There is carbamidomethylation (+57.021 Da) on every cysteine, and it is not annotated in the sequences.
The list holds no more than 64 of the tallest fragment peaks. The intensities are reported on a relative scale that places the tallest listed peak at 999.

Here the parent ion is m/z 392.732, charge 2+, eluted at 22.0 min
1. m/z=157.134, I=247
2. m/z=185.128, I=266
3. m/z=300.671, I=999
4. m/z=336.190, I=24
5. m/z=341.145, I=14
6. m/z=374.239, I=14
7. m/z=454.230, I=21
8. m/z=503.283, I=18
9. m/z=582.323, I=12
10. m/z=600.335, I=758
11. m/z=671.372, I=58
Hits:
#1 LAPENLK [98%]
Modified residues: none
Elemental formula: C35H61N9O11
Order taken from the database: N5-K7
Explained peaks:
1. m/z=157.134, I=247, id=a2
2. m/z=185.128, I=266, id=b2
3. m/z=300.671, I=999, id=y5^2
4. m/z=336.190, I=24, id=y6^2
5. m/z=341.145, I=14, id=internal-PEN
6. m/z=374.239, I=14, id=y3
7. m/z=454.230, I=21, id=internal-PENL
8. m/z=503.283, I=18, id=y4
9. m/z=582.323, I=12, id=y5-18
10. m/z=600.335, I=758, id=y5
11. m/z=671.372, I=58, id=y6

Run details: Fragmentation technique: HCD. These are synthetic peptides, not a digest.